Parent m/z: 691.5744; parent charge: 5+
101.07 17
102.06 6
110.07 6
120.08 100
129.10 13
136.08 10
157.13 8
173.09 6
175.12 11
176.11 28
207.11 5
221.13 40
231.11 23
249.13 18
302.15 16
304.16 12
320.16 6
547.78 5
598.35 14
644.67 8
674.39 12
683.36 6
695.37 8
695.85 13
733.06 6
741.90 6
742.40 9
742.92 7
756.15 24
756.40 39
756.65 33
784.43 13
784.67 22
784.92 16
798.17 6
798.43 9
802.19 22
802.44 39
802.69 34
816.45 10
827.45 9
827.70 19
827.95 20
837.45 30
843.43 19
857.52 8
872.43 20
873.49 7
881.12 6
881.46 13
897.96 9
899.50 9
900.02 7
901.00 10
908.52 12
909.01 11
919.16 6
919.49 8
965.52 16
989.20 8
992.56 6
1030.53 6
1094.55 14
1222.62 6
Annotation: 101.07 = Q immonium | 102.06 = E immonium | 110.07 = H immonium | 120.08 = F immonium | 136.08 = Y immonium | 175.12 = y(1) | 221.13 = a(2) | 231.11 = b(2)-H2O | 249.13 = b(2) | 302.15 = b(3)-H2O | 320.16 = b(3) | 547.78 = y(8)++ | 644.67 = y(16)+++ | 674.39 = y(5) | 695.85 = y(11)++ | 837.45 = y(6) | 881.12 = y(23)+++ | 881.46 = y(23)+++ M+1 | 897.96 = y(15)++ | 965.52 = y(7) | 1030.53 = y(18)++ | 1094.55 = y(8) | 1222.62 = y(9)
Putative peptide: FTALGPLLEKNPLGAHGISFPAQEQYEELKR
Reliability: good, 90%
Alternatives: none found
Mods: none
Mass error: +7.6 ppm
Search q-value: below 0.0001
Protein: nitrate reductase (quinone) (DEACI_1355, A0A8S0WF62)
Position in protein: 891-921
Precursor neutral mass: 3452.836 Da

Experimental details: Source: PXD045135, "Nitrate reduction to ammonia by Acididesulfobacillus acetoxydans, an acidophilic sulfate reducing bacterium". The analysed material came from Acididesulfobacillus acetoxydans. Sample details: strain: DSM 29876; material: cells; medium: anoxic basal medium with glycerol and yeast extract; time: mid-exponential phase; treatment: nitrate as electron acceptor (20 mM nitrate). The protease here was trypsin. Mass spectrometer Orbitrap Exploris 480, fragmentation HCD.